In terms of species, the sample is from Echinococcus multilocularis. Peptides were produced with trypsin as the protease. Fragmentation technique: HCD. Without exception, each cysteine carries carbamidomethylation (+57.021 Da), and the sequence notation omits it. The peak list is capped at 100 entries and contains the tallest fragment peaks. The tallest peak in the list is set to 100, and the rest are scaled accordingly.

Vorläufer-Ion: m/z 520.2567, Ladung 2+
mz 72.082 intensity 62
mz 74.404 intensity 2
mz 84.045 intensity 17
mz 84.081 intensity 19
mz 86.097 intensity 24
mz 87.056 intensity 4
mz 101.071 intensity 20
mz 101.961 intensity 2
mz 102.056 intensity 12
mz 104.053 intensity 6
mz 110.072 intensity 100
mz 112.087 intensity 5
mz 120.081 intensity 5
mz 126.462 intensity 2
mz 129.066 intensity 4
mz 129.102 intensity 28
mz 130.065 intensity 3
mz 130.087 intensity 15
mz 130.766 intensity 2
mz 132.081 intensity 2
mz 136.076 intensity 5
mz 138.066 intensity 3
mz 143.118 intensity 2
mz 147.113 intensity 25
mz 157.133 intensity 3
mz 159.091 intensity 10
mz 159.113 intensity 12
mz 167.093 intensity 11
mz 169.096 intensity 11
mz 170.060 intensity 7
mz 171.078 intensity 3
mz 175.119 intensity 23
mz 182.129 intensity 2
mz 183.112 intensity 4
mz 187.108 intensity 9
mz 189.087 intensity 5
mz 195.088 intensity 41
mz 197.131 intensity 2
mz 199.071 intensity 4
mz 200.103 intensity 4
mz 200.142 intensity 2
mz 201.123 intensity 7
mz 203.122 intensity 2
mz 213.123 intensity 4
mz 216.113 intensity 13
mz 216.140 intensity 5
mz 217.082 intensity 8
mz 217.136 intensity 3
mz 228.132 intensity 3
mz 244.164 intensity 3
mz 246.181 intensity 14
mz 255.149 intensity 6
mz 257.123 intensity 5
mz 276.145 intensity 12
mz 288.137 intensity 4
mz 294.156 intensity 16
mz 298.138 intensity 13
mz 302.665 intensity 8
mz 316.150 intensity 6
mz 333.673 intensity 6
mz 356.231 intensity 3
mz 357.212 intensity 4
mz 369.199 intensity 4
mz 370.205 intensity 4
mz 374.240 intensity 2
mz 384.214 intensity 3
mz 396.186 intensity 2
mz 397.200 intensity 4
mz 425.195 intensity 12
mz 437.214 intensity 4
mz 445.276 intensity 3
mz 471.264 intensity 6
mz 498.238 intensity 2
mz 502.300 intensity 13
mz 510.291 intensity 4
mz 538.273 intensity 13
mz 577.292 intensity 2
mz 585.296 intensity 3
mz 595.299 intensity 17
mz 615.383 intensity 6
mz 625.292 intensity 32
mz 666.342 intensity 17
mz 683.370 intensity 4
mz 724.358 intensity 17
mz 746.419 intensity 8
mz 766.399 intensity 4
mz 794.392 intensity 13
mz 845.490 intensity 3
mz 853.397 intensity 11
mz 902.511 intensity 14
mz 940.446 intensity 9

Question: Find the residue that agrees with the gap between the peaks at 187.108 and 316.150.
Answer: The gap comes to 129.042. The residue that fits is glutamate (E), residue mass 129.043.

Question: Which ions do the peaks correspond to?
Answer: [(175.119, "y1 +R"), (437.214, "y3 +FD"), (625.292, "y5 +ST"), (724.358, "y6 +V"), (853.397, "y7 +E"), (940.446, "y8 +S"), (187.108, "b2 +VS"), (316.150, "b3 +E"), (169.096, "b2-18"), (298.138, "b3-18"), (585.296, "b6-18"), (159.113, "a2"), (72.082, "imm V"), (84.045, "imm E-18"), (102.056, "imm E"), (112.087, "imm R-17"), (120.081, "imm F")]

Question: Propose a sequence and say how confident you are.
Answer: VSEVSTFDR [secure]
Probably mixed in: HGVMIGAQVK, charge 2, m/z 520.29; its peaks: y1 147.113, b2 195.088, y2 246.181, b3 294.156, y3 374.240, b4 425.195, y4 445.276, y5 502.300, b6 595.299, y6 615.383, b7 666.342, y7 746.419, b8 794.392, y8 845.490, y9 902.511